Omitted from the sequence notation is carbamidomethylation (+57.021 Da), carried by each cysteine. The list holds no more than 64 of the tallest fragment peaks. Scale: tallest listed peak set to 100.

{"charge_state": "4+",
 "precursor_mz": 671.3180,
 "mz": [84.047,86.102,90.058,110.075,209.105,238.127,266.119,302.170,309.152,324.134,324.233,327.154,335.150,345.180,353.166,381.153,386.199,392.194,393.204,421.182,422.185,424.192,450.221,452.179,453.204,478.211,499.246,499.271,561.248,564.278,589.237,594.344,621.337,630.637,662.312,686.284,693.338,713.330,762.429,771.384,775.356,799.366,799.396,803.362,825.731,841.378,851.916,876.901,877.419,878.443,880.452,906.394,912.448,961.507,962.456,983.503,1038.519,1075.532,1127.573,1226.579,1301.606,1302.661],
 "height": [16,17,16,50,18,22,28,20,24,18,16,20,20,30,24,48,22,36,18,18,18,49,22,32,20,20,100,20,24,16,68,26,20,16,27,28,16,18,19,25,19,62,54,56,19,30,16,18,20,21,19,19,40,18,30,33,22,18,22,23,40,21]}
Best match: EGPDAHPILAADGHPELGPDGHPGPGTA
Confidence in the match: 90%
Molecular formula: C116H172N34O40; Monoisotopic mass: 2681.2470 Da; Precursor error: -1.5 ppm; Bonds covered: 9 of 27; Protein: Integrin alpha-7 (ITGA7, Q13683); Residues: 1154-1181; Taxon: Homo sapiens; Stretches of unproven order: E1-H6, P7-L9, A11-H14, P15-E16, L17-G18, P19-D20, G21-H22, P23-G24, P25-A28
Assignments: 345.180 = y4 | 381.153 = int. ADGH | 421.182 = int. PDAH | 452.179 = b5-H2O | 453.204 = y10++ | 499.246 = y6 | 561.248 = y18+++ | 589.237 = b6-H2O | 686.284 = b7-H2O | 693.338 = y8 | 799.366 = b8-H2O | 841.378 = y18++ | 851.916 = b17-H2O++ | 876.901 = y19++ | 912.448 = b9-H2O | 983.503 = b10-H2O | 1038.519 = y22++ | 1075.532 = y12 | 1226.579 = b13-H2O | 1301.606 = y14

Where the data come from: The sample was obtained from Homo sapiens. The proteins underwent trypsin digestion. Acquisition instrument: TripleTOF 5600.